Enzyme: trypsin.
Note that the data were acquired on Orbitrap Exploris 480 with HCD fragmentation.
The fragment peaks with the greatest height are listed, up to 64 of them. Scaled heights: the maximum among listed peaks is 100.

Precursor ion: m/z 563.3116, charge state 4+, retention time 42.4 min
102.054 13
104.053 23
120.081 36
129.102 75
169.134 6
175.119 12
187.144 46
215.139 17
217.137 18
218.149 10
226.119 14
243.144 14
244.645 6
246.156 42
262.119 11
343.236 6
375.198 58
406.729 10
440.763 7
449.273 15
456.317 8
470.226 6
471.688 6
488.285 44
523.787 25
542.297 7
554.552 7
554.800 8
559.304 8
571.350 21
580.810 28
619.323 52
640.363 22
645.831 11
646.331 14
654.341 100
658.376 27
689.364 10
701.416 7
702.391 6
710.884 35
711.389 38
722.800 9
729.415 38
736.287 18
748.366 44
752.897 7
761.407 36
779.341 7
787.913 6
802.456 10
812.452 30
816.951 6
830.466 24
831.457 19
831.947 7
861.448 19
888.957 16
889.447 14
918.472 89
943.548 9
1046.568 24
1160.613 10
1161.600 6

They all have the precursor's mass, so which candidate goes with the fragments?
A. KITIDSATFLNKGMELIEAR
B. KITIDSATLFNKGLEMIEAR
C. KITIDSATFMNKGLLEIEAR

B fits best.

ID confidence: near certain, 99%
Annotated peaks: 175.119 is y(1); 246.156 is y(2); 375.198 is y(3); 488.285 is y(4); 244.645 is y(4)²⁺; 619.323 is y(5); 748.366 is y(6); 861.448 is y(7); 918.472 is y(8); 1046.568 is y(9); 523.787 is y(9)²⁺; 1160.613 is y(10); 580.810 is y(10)²⁺; 654.341 is y(11)²⁺; 710.884 is y(12)²⁺; 761.407 is y(13)²⁺; 343.236 is b(3); 456.317 is b(4); 571.350 is b(5); 658.376 is b(6); 729.415 is b(7); 830.466 is b(8); 943.548 is b(9); 645.831 is y(11)-NH3²⁺; 752.897 is y(13)-NH3²⁺; 787.913 is y(14)-H2O²⁺; 888.957 is y(16)-H2O²⁺; 889.447 is y(16)-NH3²⁺; 640.363 is b(6)-H2O; 812.452 is b(8)-H2O; 406.729 is b(8)-H2O²⁺; 701.416 is a(7); 187.144 is internal IT-CO; 215.139 is internal IT; 243.144 is internal NK; 262.119 is internal FN; 102.054 is imm. E; 104.053 is imm. M; 120.081 is imm. F; 646.331 is y(11)-NH3²⁺ isotope; 711.389 is y(12)²⁺ isotope